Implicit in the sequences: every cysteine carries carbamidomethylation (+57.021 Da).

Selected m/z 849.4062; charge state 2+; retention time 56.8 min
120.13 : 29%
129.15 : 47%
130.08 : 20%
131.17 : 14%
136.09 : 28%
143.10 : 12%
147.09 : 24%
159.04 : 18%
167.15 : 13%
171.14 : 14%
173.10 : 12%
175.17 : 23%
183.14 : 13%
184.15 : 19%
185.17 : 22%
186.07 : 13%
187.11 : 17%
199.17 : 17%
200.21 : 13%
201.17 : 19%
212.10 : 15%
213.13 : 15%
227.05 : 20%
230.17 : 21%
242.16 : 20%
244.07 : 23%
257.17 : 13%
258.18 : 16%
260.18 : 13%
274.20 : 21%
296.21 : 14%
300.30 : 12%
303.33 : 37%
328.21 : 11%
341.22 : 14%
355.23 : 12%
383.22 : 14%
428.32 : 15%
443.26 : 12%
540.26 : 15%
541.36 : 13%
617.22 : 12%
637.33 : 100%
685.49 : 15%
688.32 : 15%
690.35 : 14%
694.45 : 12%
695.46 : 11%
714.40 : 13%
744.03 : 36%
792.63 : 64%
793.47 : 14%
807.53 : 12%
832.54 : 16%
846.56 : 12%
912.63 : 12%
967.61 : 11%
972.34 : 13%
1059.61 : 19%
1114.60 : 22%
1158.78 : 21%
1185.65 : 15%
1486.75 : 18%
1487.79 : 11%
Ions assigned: y1+ +R at 175.17; y2+ +K at 303.33; y5+ +FED at 694.45; y6+ +I at 807.53; y7+ +C at 967.61; y8+ +F at 1114.60; y9+ +A at 1185.65; y12+ +PGF at 1486.75; y12++ at 744.03; y13++ +P at 792.63; b2+ +NP at 212.10; b7-NH3+ at 714.40; a2+ at 184.15; imm F at 120.13; y12+ M+1 at 1487.79
Hits:
1. NPPGFAFCIFEDKR - very high
Molecular formula: C78H112N20O21S | Bond coverage: 9 of 13 | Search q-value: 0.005 | Species: Exaiptasia diaphana | Neutral mass: 1696.798 Da

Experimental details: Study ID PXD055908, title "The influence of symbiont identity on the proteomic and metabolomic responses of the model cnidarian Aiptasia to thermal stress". The sample derives from Exaiptasia diaphana. The sample: material: host tissue fraction (symbionts removed). Protease for the digest: trypsin. The peptide ions were fragmented by HCD; the mass spectrometer was Orbitrap Fusion Lumos. Fragments were measured at unit resolution, so match them within 0.5 m/z.